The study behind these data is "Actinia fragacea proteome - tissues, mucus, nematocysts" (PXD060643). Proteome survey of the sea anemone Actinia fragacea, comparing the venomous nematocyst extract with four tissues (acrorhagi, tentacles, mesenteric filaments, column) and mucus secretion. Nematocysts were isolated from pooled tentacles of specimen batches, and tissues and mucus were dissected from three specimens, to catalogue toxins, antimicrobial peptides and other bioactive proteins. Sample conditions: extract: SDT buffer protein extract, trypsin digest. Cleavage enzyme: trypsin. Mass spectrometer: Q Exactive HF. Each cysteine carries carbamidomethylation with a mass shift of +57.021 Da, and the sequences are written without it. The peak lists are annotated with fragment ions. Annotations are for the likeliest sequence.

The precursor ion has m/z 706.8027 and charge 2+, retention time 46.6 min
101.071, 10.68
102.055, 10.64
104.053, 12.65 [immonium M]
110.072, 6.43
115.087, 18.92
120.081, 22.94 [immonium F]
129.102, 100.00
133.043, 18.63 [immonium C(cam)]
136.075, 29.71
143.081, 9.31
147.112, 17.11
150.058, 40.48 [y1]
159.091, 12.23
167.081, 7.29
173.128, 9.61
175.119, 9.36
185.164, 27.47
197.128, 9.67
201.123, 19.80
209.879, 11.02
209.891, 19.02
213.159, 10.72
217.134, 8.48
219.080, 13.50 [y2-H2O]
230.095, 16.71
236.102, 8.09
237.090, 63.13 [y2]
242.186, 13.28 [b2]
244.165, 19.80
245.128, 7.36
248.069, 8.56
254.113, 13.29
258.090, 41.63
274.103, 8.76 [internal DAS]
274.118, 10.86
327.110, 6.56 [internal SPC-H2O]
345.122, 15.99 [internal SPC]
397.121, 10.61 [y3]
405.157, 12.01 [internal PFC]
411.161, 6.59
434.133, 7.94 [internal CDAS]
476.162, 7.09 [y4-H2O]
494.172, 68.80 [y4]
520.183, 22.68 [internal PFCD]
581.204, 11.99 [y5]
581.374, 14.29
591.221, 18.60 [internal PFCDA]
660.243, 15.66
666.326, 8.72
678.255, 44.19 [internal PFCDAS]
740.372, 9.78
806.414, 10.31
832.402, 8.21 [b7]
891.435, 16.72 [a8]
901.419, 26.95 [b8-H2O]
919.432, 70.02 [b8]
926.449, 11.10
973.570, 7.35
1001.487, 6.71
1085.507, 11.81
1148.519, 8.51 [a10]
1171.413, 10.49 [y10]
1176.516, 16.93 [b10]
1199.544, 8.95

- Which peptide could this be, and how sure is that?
  KLPFCDASPCSM
Estimated confidence: 99%

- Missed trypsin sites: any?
  The count is 1, after K1.

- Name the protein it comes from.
  Counting factor 60-like (LOC116299823, A0A6P8I8L1, Actinia tenebrosa), residues 395 to 406.

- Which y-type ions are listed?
  y1, y2, y3, y4, y5 and y10.